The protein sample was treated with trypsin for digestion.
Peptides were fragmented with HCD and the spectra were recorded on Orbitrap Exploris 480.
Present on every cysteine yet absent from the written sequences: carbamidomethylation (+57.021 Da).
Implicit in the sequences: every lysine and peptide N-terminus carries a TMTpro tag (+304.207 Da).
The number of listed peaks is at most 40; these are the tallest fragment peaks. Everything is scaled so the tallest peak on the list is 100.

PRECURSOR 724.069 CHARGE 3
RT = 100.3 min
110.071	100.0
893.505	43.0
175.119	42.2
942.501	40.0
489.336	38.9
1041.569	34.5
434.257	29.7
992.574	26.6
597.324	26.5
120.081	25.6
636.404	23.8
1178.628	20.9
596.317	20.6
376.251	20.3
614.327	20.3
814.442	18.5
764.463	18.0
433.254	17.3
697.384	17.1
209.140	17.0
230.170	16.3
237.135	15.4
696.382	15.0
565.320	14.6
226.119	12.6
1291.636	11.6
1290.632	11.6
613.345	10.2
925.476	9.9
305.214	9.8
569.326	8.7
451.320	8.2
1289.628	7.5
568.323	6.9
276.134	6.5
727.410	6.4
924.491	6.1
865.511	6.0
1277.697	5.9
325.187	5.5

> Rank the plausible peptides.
{"AIFQEVHVQSLPQVDR": "near certain"}

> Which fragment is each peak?
110.07 = imm H; 893.51 = b5; 175.12 = y1; 942.50 = y8; 489.34 = b2; 1041.57 = y9; 992.57 = b6; 120.08 = imm F; 636.40 = b3; 1178.63 = y10; 596.32 = y5-18; 376.25 = b1; 614.33 = y5; 814.44 = y7; 764.46 = b4; 209.14 = internal-VH-28; 237.14 = internal-VH; 565.32 = b7(2+); 226.12 = internal-PQ; 925.48 = y8-17; 305.21 = whole tag; 276.13 = internal-FQ; 727.41 = y6; 924.49 = y8-18; 865.51 = a5; 1277.70 = y11; 325.19 = internal-PQV

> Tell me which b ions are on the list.
b1, b2, b3, b4, b5, b6 and b7.

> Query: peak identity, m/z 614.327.
The peak at m/z 614.327 is y5: the last 5 residues (PQVDR), charge 1+.

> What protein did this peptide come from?
MMS19 nucleotide excision repair protein homolog (MMS19, Q96T76), residues 133 to 148.